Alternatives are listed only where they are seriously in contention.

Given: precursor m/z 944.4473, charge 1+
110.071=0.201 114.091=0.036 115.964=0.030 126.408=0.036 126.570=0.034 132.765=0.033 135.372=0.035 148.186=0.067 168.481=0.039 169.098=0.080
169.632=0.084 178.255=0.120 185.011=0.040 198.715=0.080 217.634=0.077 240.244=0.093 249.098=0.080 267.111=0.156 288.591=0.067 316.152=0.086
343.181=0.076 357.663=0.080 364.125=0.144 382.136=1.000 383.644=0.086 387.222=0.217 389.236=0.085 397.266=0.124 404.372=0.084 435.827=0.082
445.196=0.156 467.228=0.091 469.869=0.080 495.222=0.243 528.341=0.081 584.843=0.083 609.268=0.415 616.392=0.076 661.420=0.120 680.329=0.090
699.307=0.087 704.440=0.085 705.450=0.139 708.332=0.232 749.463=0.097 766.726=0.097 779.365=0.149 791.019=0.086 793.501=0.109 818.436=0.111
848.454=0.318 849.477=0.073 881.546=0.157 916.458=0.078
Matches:
1. DEHINVAF - 98%
Elemental formula: C42H61N11O14; Calculated monoisotopic mass: 943.4399 Da; Mass error: +0.1 ppm; Matched intensity: 35%; Bond coverage: 5 of 7; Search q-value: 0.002; Measured neutral mass: 943.440 Da
Fragment assignments: 382.136: b3, 609.268: b5, 495.222: b4, 708.332: b6, 110.071: immonium H, 779.365: b7, 467.228: a4

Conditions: The sample was taken from Homo sapiens. The sample: clinical group: acute myeloid leukemia; extract: HLA-bound peptides (immunoprecipitation). Keep in mind that nobody digested this sample with a protease before measuring it. Fragmented using HCD.